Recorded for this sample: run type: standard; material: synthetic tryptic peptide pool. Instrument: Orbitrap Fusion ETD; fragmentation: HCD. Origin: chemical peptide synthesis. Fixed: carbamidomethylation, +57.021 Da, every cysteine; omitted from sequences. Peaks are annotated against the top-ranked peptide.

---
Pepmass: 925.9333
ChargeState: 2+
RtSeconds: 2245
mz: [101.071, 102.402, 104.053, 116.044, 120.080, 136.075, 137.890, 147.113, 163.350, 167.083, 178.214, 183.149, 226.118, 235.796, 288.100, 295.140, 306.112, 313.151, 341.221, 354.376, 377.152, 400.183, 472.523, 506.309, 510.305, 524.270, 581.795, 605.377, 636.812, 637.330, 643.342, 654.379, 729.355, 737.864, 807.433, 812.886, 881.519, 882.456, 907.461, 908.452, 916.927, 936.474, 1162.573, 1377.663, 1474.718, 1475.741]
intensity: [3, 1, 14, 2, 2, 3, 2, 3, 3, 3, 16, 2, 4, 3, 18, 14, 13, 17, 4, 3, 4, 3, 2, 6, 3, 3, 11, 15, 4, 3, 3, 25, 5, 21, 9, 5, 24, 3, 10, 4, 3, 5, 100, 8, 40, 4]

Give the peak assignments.
101.071: imm Q
104.053: imm M
120.080: imm F
226.118: internal QP
288.100: b3-18
295.140: internal PSQ-18
306.112: b3
313.151: internal PSQ
377.152: b4
506.309: y4
581.795: y10^2
605.377: y5
636.812: y11-18^2
729.355: y13-17^2
737.864: y13^2
807.433: y7
916.927: precursor-18^2
936.474: y8
1162.573: y10
1377.663: y12
1474.718: y13
1475.741: y13 isotope

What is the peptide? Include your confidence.
SSMAPSQPEESDVFLRA [99%]